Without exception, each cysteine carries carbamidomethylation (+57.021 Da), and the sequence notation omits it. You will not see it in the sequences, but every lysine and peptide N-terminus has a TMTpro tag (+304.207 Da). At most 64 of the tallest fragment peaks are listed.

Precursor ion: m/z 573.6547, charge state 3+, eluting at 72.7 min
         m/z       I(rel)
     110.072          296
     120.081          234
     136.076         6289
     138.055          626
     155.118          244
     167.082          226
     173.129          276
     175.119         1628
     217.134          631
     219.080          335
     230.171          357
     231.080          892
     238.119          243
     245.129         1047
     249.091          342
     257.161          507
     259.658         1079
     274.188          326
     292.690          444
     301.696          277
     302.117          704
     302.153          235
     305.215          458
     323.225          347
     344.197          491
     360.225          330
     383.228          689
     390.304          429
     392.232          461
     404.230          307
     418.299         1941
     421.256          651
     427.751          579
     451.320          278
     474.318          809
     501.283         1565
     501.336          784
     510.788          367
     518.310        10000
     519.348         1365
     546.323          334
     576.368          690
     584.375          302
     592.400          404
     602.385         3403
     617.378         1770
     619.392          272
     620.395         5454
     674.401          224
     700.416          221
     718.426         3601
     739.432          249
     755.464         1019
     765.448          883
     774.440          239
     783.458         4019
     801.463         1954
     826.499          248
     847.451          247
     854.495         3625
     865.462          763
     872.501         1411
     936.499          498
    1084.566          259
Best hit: LTTYAM(ox)TVPFVR, probability 0.99
Modified residues: oxidation on M6
Formula: C73[13C]7H128N16[15N]2O21S
Calculated mass: 1717.9398 Da
Backbone bonds with an ion: 11 of 11
Stretches of unproven order: none
Peak identities: 120.081: imm(F); 136.076: imm(Y); 175.119: y1; 217.134: int PF-CO; 219.080: int AM(ox); 231.080: int M(ox)T-H2O; 245.129: int PF; 249.091: int M(ox)T; 257.161: y2-NH3; 259.658: y4 2+; 274.188: y2; 305.215: tag ion; 344.197: int VPF; 390.304: a1; 404.230: y3-NH3; 418.299: b1; 421.256: y3; 501.283: y4-NH3; 501.336: b2-H2O; 518.310: y4; 519.348: b2; 592.400: a3; 602.385: b3-H2O; 617.378: y5; 620.395: b3; 700.416: y6-H2O; 718.426: y6; 755.464: a4; 765.448: b4-H2O; 783.458: b4; 801.463: y7-CH4SO; 826.499: a5; 847.451: y7-H2O; 854.495: b5; 865.462: y7; 872.501: y8-CH4SO; 936.499: y8; 1084.566: b7-H2O

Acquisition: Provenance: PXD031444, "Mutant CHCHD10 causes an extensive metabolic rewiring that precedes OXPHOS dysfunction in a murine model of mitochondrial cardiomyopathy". The sample derives from Mus musculus. Conditions of this sample: material: heart. For digestion, trypsin was used. Note that the data were acquired on Orbitrap Fusion Lumos with HCD fragmentation.